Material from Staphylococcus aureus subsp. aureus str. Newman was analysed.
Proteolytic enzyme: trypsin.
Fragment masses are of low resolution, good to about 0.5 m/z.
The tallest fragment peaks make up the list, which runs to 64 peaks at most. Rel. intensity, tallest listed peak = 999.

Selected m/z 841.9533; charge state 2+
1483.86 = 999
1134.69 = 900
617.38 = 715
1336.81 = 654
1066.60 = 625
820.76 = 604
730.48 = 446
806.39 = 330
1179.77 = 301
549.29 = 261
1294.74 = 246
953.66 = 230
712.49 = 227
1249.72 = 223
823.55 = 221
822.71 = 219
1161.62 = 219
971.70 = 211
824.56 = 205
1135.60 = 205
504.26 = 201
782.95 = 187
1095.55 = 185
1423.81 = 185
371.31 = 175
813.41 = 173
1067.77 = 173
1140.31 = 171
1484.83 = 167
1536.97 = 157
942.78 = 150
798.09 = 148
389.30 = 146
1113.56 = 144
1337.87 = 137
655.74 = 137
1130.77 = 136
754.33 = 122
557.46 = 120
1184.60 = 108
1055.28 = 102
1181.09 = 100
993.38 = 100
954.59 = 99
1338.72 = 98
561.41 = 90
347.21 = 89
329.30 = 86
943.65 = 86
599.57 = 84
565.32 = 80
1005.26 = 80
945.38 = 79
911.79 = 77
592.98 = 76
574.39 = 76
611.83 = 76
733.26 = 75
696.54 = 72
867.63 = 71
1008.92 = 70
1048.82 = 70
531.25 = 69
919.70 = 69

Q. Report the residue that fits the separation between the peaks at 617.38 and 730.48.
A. It works out to 113.10, which fits leucine or isoleucine (L/I) (residue mass 113.08).

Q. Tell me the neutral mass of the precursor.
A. 1681.892 Da = 2 × (m/z − 1.00728).

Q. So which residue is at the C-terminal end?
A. K (lysine).

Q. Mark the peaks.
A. 389.30: y3; 504.26: y4; 617.38: y5; 730.48: y6; 971.70: y8; 1134.69: y9; 1249.72: y10; 1336.81: y11; 1483.86: y12; 806.39: y13 2+; 347.21: b3; 549.29: b5; 1066.60: b9; 1179.77: b10; 1294.74: b11; 1423.81: b12; 1536.97: b13; 371.31: y3-H2O; 329.30: b3-H2O; 531.25: b5-H2O; 1161.62: b10-H2O; 712.49: b6 or y6-H2O; 953.66: y8-H2O or b8; 1067.77: b9 13C; 1135.60: y9 13C; 1337.87: y11 13C; 1484.83: y12 13C

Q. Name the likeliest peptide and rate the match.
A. {"AKFSDYQLILDELK": "99%"}

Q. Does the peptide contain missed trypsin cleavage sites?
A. 1 found, after K2.

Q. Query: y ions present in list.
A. y3, y4, y5, y6, y8, y9, y10, y11, y12 and y13.

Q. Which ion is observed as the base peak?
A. m/z 1483.86 represents y12, namely the last 12 residues (FSDYQLILDELK), charge 1+.

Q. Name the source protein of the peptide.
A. Uncharacterized protein (NWMN_0534, A0A0H3KB62), residues 2 to 15.